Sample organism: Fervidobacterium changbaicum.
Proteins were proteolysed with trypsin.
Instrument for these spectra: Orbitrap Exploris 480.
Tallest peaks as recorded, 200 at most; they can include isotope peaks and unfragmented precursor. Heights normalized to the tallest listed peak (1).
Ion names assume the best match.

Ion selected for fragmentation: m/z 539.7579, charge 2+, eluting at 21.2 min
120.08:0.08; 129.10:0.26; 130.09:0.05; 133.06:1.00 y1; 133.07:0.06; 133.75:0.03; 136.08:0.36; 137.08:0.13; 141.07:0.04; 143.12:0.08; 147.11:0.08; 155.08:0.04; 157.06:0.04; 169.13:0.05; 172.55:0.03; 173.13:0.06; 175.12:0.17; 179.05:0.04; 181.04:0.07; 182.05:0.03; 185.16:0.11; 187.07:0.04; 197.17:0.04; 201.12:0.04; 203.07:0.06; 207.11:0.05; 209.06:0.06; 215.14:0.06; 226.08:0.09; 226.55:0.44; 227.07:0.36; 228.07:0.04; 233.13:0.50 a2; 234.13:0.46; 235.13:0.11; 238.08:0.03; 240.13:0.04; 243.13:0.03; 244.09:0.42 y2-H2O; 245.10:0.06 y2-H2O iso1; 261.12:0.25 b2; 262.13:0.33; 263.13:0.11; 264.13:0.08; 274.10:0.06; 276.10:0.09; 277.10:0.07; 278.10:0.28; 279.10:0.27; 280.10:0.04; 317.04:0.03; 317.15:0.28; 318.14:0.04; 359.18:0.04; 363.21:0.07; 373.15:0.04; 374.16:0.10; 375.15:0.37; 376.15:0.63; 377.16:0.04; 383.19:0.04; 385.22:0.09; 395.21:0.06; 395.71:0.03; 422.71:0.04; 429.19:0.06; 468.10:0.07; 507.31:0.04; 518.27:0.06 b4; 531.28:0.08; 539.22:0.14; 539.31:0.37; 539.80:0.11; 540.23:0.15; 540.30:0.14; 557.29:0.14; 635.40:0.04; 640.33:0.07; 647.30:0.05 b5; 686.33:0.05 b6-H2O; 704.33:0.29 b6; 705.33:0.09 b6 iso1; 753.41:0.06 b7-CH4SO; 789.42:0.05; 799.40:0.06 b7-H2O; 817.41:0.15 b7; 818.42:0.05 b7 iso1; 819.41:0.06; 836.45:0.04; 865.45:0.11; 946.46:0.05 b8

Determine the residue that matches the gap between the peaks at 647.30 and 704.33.
The gap amounts to 57.03; the matching residue is glycine (G) at residue mass 57.02.

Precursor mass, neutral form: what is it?
The m/z less the proton mass (1.00728), all multiplied by 2, is 1077.501 Da.

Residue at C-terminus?
Asparagine, N.

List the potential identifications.
* M[+15.9949]LKEEGIEN (99%)

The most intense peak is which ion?
Peak at m/z 133.06, assigned y1: the last residue (N), charge 1+.

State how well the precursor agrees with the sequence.
The error is 0.0 ppm, given a calculated m/z of 539.7579.

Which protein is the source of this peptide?
Alanine--glyoxylate aminotransferase family protein (CBS1_01050, A0ABX5QQ07), residues 252 to 260.